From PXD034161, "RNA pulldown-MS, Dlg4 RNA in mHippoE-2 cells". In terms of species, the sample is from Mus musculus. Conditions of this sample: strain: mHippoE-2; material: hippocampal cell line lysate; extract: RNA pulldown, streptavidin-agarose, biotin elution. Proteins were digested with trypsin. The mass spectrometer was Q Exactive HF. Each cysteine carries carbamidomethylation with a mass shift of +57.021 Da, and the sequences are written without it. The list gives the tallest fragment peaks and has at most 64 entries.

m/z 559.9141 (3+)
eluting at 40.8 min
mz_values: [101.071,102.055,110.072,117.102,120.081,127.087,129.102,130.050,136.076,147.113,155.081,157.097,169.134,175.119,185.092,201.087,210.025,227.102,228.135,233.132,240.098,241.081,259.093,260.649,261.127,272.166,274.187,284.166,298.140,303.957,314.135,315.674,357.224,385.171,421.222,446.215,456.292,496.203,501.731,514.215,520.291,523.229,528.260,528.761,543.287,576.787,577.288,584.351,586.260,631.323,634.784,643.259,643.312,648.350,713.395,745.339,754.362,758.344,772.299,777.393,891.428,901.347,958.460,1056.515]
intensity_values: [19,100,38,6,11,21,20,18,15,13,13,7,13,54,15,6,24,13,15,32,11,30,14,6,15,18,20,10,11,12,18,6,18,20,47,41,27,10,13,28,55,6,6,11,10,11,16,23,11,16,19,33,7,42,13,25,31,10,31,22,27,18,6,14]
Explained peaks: 175.119 (y1); 274.187 (y2); 421.222 (y3); 520.291 (y4); 260.649 (y4++); 648.350 (y5); 777.393 (y6); 185.092 (b2); 314.135 (b3); 385.171 (b4); 514.215 (b5); 643.259 (b6); 772.299 (b7); 901.347 (b8); 357.224 (y3-CH4SO); 456.292 (y4-CH4SO); 584.351 (y5-CH4SO); 631.323 (y5-NH3); 713.395 (y6-CH4SO); 496.203 (b5-H2O); 157.097 (a2); 298.140 (int. PEA); 101.071 (Imm-Q); 102.055 (Imm-E)
Candidate: SPEAEEEEEQVM[+15.9949]VR [0.99]
Monoisotopic mass: 1676.7199 Da
Explained intensity: 50%
Bond coverage: 12 of 13
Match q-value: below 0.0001
From protein: Nestin (Nes, Q6P5H2)
Protein positions: 963-976
Organism: Mus musculus
Neutral mass: 1676.720 Da
Order not shown by the fragments: S1-P2